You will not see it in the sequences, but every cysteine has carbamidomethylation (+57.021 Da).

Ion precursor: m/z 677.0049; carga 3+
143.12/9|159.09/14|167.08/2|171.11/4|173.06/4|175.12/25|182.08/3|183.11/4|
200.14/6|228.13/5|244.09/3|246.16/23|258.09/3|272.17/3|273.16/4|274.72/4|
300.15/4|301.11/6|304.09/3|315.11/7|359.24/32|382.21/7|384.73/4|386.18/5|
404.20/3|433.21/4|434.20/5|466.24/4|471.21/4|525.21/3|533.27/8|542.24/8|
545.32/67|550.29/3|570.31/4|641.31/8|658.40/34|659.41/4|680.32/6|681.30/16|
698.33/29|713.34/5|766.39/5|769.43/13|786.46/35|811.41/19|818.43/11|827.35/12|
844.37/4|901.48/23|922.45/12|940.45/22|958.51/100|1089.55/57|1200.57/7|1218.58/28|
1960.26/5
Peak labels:
* 958.51 = y8
* 545.32 = y4
* 1089.55 = y9
* 786.46 = y6
* 658.40 = y5
* 359.24 = y3
* 698.33 = b7
* 1218.58 = y10
* 175.12 = y1
* 246.16 = y2
* 901.48 = y7
* 940.45 = b9
* 811.41 = b8
* 681.30 = b7-NH3
* 159.09 = imm. W
* 769.43 = y6-NH3
* 922.45 = b9-H2O
* 143.12 = internal-GI-CO
* 641.31 = b6
* 542.24 = b5
* 315.11 = internal-GPC
* 382.21 = b4
* 200.14 = a2
* 680.32 = b7-H2O
* 301.11 = internal-GDQ
* 228.13 = b2
* 300.15 = internal-GIE
* 171.11 = internal-GI
* 273.16 = y4²⁺
* 173.06 = internal-GD
* 525.21 = b5-NH3
* 258.09 = internal-PC
* 244.09 = internal-DQ
Peptide call: QVGPCVGIEMGDQLWLAR (0.99)
Formula: C88H141N25O26S2
Calculated monoisotopic mass: 2027.9921 Da
Precursor mass error: +0.4 ppm
Share of listed intensity explained: 85%
Cleavages seen: 15 of 17
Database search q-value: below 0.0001
Specificity: one end was not made by the enzyme
Stretches of unproven order: Q1-V2, G3-P4

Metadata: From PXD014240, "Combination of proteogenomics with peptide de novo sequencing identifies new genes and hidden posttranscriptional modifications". Organism(s): Sordaria macrospora. Digestion protease: trypsin.